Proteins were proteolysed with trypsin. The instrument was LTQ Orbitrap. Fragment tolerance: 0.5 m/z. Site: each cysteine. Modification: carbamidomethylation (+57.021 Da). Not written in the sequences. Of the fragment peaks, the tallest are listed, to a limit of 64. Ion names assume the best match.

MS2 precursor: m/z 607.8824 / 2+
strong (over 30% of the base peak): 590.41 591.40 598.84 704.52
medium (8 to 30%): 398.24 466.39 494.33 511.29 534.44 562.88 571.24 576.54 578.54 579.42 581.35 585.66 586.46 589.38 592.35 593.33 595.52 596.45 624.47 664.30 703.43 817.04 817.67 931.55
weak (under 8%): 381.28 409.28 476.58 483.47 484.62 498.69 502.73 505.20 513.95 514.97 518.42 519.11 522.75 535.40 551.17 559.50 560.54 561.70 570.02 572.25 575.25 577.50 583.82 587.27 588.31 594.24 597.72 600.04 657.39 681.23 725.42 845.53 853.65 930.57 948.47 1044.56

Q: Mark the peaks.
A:
y6	534.44
y7	591.40
y8	704.52
y9^2	409.28
y10	931.55
y10^2	466.39
b4	398.24
b5	511.29
b6	624.47
b4-17	381.28
b5-17	494.33
b10-18	930.57
a5	483.47
y9 or b9-18	817.67
precursor-18^2	598.84
y6 13C	535.40
y7 13C	592.35

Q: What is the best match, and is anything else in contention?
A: LGINLLGGPLGGK(+6)
Confidence: 99%

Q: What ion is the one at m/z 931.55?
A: m/z 931.55, ion y10, the last 10 residues (NLLGGPLGGK), charge 1+.

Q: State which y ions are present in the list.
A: y6, y7, y8, y9 and y10.

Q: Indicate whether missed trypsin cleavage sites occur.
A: Zero missed sites.

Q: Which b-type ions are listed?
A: b4, b5 and b6.